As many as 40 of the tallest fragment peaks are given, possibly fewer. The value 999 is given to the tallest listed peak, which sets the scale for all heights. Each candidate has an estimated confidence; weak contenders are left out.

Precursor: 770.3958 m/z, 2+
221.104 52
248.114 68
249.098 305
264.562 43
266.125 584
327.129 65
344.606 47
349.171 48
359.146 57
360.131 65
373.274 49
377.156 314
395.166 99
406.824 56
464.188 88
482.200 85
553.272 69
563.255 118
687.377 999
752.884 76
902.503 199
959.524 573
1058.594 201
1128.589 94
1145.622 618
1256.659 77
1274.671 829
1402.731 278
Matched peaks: y7+ 687.377, y9+ +SK 902.503, y10+ +G 959.524, y11+ +V 1058.594, y12+ +S 1145.622, y13+ +E 1274.671, y14+ +Q 1402.731, b2+ +HQ 266.125, b3+ +E 395.166, b4+ +S 482.200, y12-NH3+ 1128.589, y13-H2O+ 1256.659, b2-H2O+ 248.114, b2-NH3+ 249.098, b3-H2O+ 377.156, b4-H2O+ 464.188, b5-H2O+ 563.255
Likeliest peptide: HQESVGSKPGSLSAR
ID confidence: confident
Modifications: none
Molecular formula: C63H106N22O23
Calculated monoisotopic mass: 1538.7801 Da
Precursor mass error: -2.0 ppm
Matched intensity: 90%
Bonds covered: 7 of 14
Organism: Leishmania mexicana
Measured neutral mass: 1538.777 Da
Order not fixed by the main ion series: S7-K8, P9-R15

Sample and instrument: The sample comes from Leishmania mexicana MHOM/GT/2001/U1103. Peptides were produced with trypsin as the protease. Acquisition details: instrument Q Exactive, fragmentation HCD.